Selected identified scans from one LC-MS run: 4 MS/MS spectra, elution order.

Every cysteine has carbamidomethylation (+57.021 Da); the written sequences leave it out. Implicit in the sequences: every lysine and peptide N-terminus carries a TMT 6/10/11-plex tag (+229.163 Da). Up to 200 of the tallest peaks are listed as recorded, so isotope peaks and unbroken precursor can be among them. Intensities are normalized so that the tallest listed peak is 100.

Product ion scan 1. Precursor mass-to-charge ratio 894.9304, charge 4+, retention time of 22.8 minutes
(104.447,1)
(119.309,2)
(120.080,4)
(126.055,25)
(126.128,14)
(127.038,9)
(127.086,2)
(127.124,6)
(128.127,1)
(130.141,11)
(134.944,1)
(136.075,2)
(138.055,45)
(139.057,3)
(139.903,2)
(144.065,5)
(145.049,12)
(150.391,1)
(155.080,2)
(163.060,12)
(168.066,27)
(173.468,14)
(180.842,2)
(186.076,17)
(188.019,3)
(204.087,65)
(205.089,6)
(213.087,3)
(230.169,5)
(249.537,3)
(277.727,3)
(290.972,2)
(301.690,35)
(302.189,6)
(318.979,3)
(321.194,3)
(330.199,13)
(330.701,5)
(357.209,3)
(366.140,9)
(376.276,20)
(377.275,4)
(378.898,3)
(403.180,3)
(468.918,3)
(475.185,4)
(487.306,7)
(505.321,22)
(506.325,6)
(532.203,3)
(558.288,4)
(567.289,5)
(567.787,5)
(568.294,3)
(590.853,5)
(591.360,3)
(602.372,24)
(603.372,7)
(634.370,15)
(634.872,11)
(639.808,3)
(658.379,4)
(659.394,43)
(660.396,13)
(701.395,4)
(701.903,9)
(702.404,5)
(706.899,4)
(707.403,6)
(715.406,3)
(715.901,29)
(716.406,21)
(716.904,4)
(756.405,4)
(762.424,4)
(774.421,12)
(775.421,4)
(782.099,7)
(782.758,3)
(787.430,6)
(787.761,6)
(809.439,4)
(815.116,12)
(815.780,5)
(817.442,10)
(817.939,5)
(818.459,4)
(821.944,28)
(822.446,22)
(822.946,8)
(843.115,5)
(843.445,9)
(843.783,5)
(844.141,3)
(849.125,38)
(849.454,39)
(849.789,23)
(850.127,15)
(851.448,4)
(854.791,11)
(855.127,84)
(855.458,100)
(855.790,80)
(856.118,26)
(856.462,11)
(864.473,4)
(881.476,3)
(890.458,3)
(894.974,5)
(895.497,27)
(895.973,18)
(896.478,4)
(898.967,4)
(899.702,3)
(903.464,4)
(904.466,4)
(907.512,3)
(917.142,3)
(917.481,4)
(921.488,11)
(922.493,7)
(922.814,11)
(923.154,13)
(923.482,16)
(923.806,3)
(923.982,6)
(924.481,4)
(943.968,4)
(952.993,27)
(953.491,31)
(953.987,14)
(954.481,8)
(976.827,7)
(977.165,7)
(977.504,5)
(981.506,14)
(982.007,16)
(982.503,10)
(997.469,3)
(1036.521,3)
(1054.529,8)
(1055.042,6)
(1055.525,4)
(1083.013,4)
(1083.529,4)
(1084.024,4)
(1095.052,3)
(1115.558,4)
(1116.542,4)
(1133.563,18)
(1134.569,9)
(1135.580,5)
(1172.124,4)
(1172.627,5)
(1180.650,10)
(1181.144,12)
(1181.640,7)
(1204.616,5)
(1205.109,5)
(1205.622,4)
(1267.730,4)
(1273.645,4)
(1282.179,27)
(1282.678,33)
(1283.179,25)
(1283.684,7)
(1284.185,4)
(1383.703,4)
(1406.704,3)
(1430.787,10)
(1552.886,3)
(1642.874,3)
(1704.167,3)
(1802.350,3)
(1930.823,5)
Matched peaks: 120.080 imm. F | 126.128 reporter | 127.086 internal GP-CO | 127.124 reporter | 128.127 reporter | 130.141 reporter | 138.055 ox HexNAc fragment | 139.057 ox HexNAc fragment isotope | 144.065 ox HexNAc fragment | 155.080 internal GP | 168.066 ox HexNAc-2H2O | 186.076 ox HexNAc-H2O | 204.087 ox HexNAc | 205.089 ox HexNAc isotope | 213.087 internal PD | 230.169 tag ion | 301.690 y3(2+) | 302.189 y3(2+) isotope | 321.194 y4-H2O(2+) | 330.199 y4(2+) | 330.701 y4(2+) isotope | 366.140 ox HexHexNAc | 376.276 y1 | 475.185 internal PDFD | 487.306 y2-H2O | 505.321 y2 | 506.325 y2 isotope | 532.203 internal PDFDG | 558.288 y8-H2O(2+) | 567.289 y8(2+) | 567.787 y8(2+) isotope | 568.294 y8(2+) 2nd isotope | 602.372 y3 | 603.372 y3 isotope | 659.394 y4 | 660.396 y4 isotope | 756.405 y5-H2O | 774.421 y5 | 775.421 y5 isotope | 787.430 Y0(3+) | 787.761 Y0(3+) isotope | 851.448 b10(2+) | 855.127 Y1(3+) | 855.458 Y1(3+) isotope | 855.790 Y1(3+) 2nd isotope | 856.118 Y1(3+) 3rd isotope | 921.488 y6 | 922.493 y6 isotope | 922.814 Y2(3+) | 923.154 Y2(3+) isotope | 923.482 Y2(3+) 2nd isotope | 976.827 Y3(3+) | 977.165 Y3(3+) isotope | 977.504 Y3(3+) 2nd isotope | 1036.521 y7 | 1115.558 y8-H2O | 1116.542 y8-NH3 | 1133.563 y8 | 1134.569 y8 isotope | 1135.580 y8 2nd isotope | 1180.650 Y0(2+) | 1181.144 Y0(2+) isotope | 1181.640 Y0(2+) 2nd isotope | 1282.179 Y1(2+) | 1282.678 Y1(2+) isotope | 1283.179 Y1(2+) 2nd isotope | 1283.684 Y1(2+) 3rd isotope
Ranking:
1. KLN[Glycan:HexNAc2Hex5]YSYPDFDGPEK (90%)
Order not fixed by the main ion series: K1-Y6

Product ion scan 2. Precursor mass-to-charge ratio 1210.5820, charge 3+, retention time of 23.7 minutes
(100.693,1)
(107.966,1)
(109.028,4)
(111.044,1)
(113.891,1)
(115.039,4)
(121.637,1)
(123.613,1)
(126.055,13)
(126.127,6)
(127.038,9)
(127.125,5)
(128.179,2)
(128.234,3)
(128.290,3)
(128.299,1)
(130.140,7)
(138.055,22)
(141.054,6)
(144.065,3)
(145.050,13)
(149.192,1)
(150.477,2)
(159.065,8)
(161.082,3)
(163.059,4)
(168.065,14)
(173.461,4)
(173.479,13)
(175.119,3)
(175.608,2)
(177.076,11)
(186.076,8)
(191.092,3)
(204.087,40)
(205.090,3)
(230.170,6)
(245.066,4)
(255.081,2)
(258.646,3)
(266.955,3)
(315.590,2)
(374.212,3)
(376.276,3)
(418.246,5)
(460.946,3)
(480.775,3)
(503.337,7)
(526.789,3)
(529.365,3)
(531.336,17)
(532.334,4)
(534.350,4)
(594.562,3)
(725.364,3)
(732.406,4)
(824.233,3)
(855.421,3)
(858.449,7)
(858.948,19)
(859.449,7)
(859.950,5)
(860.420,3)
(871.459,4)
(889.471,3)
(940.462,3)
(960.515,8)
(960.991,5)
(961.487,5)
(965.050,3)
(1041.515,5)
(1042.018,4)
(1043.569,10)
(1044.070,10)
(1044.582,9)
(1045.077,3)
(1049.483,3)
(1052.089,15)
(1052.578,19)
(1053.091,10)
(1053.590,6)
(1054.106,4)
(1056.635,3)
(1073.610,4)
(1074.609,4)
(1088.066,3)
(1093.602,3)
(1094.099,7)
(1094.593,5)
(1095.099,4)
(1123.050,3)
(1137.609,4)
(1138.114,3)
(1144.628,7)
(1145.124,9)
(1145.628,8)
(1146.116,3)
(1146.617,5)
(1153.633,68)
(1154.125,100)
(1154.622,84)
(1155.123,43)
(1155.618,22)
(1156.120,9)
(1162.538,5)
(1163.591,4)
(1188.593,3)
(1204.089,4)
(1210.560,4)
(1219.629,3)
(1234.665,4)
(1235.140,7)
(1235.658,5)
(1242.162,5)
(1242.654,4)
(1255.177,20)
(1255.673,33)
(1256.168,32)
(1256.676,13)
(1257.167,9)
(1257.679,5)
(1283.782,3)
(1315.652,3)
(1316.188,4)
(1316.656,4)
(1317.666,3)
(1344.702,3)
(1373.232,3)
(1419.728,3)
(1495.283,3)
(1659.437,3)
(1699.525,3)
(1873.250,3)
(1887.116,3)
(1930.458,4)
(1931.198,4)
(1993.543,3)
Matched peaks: 126.127 reporter | 127.125 reporter | 130.140 reporter | 138.055 ox HexNAc fragment | 144.065 ox HexNAc fragment | 168.065 ox HexNAc-2H2O | 175.119 y1 | 186.076 ox HexNAc-H2O | 204.087 ox HexNAc | 205.090 ox HexNAc isotope | 230.170 tag ion | 374.212 y3 | 418.246 b2 | 503.337 a3 | 531.336 b3 | 732.406 y7 | 871.459 b7-H2O | 889.471 b7 | 960.515 b8 | 1052.089 Y0(2+) | 1073.610 b9 | 1074.609 b9 isotope | 1144.628 b10 | 1145.628 b10 isotope | 1153.633 Y1(2+) | 1154.125 Y1(2+) isotope | 1154.622 Y1(2+) 2nd isotope | 1155.123 Y1(2+) 3rd isotope | 1255.177 Y2(2+) | 1255.673 Y2(2+) isotope | 1256.168 Y2(2+) 2nd isotope | 1256.676 Y2(2+) 3rd isotope
Ranking:
1. TSLPSSSALALNSSALQAR, glycosylated (about 1525 Da of glycan, composition uncertain), taking the precursor as the M+2 isotope peak (90%)

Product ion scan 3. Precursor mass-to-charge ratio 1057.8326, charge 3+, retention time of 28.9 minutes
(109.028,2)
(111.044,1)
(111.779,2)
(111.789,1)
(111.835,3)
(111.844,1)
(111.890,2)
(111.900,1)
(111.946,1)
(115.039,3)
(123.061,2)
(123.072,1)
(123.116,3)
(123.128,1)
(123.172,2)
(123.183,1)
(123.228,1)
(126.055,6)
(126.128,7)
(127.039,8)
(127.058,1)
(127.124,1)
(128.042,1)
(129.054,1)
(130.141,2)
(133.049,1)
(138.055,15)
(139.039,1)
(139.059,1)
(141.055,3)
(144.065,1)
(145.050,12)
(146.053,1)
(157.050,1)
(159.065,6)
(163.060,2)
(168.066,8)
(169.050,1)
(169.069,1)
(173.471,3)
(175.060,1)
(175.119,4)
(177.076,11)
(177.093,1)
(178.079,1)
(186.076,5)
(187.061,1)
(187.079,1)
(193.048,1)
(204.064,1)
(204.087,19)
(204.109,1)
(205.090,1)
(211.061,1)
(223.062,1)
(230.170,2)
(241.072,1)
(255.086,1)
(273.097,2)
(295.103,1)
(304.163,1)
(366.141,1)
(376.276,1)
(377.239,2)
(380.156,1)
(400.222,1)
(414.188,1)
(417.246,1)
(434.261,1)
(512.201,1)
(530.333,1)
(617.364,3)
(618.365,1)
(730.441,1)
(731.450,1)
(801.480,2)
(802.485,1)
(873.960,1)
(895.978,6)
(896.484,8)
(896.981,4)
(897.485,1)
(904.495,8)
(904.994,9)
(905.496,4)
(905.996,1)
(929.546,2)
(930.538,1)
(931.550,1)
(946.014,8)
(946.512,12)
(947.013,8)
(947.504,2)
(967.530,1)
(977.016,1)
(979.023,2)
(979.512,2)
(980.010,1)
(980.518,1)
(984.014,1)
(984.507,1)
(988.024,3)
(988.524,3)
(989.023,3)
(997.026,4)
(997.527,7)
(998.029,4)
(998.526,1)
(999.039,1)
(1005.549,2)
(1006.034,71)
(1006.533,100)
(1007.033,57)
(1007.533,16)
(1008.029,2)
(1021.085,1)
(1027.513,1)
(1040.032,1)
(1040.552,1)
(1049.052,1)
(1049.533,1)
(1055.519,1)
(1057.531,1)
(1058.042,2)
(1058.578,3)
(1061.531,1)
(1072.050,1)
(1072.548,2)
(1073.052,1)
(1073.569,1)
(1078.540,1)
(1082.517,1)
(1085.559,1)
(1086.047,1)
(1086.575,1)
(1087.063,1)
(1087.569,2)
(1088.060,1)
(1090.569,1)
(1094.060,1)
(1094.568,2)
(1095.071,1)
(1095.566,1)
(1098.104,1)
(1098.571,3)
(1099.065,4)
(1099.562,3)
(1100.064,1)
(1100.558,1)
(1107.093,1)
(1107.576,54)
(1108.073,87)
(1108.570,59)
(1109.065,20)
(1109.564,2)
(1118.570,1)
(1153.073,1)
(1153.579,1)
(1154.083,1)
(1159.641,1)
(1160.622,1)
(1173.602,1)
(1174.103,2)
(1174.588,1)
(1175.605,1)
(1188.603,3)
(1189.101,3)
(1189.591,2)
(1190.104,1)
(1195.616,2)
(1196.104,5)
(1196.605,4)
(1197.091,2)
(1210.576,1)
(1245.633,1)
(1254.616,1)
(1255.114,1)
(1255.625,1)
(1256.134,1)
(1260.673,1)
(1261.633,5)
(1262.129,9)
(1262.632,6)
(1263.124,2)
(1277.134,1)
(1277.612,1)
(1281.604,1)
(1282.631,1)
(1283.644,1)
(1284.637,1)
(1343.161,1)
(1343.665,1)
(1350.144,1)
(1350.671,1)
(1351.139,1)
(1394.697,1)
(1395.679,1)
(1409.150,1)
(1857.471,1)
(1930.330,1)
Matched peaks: 126.128 reporter | 127.124 reporter | 130.141 reporter | 138.055 ox HexNAc fragment | 139.059 ox HexNAc fragment isotope | 144.065 ox HexNAc fragment | 168.066 ox HexNAc-2H2O | 169.069 ox HexNAc-2H2O isotope | 175.119 y1 | 186.076 ox HexNAc-H2O | 187.079 ox HexNAc-H2O isotope | 204.087 ox HexNAc | 205.090 ox HexNAc isotope | 230.170 tag ion | 377.239 b1 | 400.222 internal QAIS | 417.246 y3 | 512.201 ox HexHexNAcFuc | 617.364 y5 | 618.365 y5 isotope | 801.480 y7 | 802.485 y7 isotope | 904.495 Y0(2+) | 904.994 Y0(2+) isotope | 905.496 Y0(2+) 2nd isotope | 905.996 Y0(2+) 3rd isotope | 929.546 y8 | 1006.034 Y1(2+) | 1006.533 Y1(2+) isotope | 1007.033 Y1(2+) 2nd isotope | 1007.533 Y1(2+) 3rd isotope | 1107.576 Y2(2+) | 1108.073 Y2(2+) isotope | 1108.570 Y2(2+) 2nd isotope | 1109.065 Y2(2+) 3rd isotope | 1173.602 b9-H2O | 1188.603 Y3(2+) | 1189.101 Y3(2+) isotope | 1260.673 y11 | 1261.633 b10-NH3 | 1262.632 b10-NH3 isotope
Ranking:
1. FGNTTEQAISILER plus an N-glycan near 1363 Da; its composition is open, taking the precursor as the M+1 isotope peak (90%)

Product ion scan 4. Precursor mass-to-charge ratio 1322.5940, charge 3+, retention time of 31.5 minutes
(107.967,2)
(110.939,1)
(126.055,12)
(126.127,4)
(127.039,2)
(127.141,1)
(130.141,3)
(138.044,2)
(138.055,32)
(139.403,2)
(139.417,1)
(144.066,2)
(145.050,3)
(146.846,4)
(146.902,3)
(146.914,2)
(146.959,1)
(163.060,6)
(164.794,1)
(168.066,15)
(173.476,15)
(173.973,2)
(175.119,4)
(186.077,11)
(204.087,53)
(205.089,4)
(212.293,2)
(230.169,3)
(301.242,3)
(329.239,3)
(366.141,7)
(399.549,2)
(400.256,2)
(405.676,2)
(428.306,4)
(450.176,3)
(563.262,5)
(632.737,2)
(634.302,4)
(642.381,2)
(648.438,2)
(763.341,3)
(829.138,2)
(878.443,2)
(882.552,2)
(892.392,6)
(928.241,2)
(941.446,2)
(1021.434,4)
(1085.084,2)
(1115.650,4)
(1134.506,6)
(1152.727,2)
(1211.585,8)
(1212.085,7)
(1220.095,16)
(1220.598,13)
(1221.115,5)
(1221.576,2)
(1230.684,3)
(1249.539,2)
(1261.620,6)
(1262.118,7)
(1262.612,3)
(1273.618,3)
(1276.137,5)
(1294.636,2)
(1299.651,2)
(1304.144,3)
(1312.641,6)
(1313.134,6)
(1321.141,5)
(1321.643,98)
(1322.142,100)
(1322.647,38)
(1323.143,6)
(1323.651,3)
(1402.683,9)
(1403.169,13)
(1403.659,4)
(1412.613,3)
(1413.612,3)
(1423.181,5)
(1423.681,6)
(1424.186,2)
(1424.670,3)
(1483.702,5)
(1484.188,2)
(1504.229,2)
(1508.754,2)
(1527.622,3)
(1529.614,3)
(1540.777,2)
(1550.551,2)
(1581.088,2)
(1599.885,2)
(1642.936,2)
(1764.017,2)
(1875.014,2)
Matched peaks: 126.127 reporter | 130.141 reporter | 138.055 ox HexNAc fragment | 144.066 ox HexNAc fragment | 168.066 ox HexNAc-2H2O | 175.119 y1 | 186.077 ox HexNAc-H2O | 204.087 ox HexNAc | 205.089 ox HexNAc isotope | 230.169 tag ion | 301.242 a1 | 329.239 b1 | 366.141 ox HexHexNAc | 428.306 b2 | 450.176 y3 | 563.262 y4 | 634.302 y5 | 763.341 y6 | 892.392 y7 | 1021.434 y8 | 1134.506 y9 | 1220.095 Y0(2+) | 1220.598 Y0(2+) isotope | 1249.539 y10 | 1412.613 y11 | 1413.612 y11 isotope | 1423.181 Y2(2+) | 1423.681 Y2(2+) isotope | 1424.186 Y2(2+) 2nd isotope | 1504.229 Y3(2+) | 1527.622 y12
Ranking:
1. VVNVTGIDYDLEEEALCDR, glycosylated (about 1525 Da of glycan, composition uncertain), taking the precursor as the M+2 isotope peak (90%)

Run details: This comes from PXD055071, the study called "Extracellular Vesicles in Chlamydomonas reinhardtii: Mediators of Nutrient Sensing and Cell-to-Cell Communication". The material is from Chlamydomonas reinhardtii. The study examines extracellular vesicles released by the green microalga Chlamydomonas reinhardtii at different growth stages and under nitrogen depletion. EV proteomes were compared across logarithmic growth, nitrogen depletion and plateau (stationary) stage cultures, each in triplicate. The sample: material: extracellular vesicles from culture medium. Enzyme used for proteolysis: trypsin. The peptide ions were fragmented by HCD; the mass spectrometer was Orbitrap Fusion.